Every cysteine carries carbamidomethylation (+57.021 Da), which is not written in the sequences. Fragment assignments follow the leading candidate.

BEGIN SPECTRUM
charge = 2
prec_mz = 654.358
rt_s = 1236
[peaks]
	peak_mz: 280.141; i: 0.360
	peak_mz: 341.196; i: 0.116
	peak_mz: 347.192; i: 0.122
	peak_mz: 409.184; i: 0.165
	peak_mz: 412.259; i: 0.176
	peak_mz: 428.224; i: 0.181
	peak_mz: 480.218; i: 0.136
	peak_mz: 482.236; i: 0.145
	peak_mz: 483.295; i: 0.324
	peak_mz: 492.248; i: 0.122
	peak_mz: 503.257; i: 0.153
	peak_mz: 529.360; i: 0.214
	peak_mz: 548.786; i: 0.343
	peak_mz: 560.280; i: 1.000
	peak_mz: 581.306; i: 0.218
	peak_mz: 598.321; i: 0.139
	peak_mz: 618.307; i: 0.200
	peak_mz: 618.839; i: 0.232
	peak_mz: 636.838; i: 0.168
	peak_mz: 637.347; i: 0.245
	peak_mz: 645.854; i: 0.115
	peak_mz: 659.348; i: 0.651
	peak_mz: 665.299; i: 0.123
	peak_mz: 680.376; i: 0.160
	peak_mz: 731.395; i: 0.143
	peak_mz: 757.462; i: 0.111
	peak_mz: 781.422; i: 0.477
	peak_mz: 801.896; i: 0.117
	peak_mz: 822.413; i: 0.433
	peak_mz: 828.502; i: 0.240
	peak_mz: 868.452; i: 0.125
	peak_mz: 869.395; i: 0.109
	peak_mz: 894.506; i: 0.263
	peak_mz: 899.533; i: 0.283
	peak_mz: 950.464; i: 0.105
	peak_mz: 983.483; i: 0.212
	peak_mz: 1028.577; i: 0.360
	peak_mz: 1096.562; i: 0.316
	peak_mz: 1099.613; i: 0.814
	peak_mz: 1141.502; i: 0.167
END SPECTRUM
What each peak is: {"y7": 757.462, "y8 +A": 828.502, "y9 +A": 899.533, "y10 +E": 1028.577, "y11 +A": 1099.613, "y12++ +H": 618.839, "b3 +AHA": 280.141, "b4 +E": 409.184, "b5 +A": 480.218}
Possible sequences:
1. AHAEAALDAGLIR (confident)
Modified residues: none | Chemical formula: C56H94N18O18 | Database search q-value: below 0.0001 | Source protein: Glycosyl transferase, group 1 (MXAN_2992, Q1D822) | Protein's organism: Myxococcus xanthus | Observed mass: 1306.701 Da | Residues whose order the peaks leave open: L7-R13
Another precursor seems to contribute: NAHSATTWSGQYVGGAEAR/3 at m/z 654.97, with y5 503.257, y6 560.280, y7 659.348, y8 822.413, b8 869.395, b11 1141.502

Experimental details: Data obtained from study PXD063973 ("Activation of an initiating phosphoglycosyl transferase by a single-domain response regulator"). organism=Myxococcus xanthus DK 1622. Experimental condition: strain: DK1622 background; material: cells. Digested with trypsin. Precursors were fragmented using HCD; instrument: Orbitrap Exploris 480.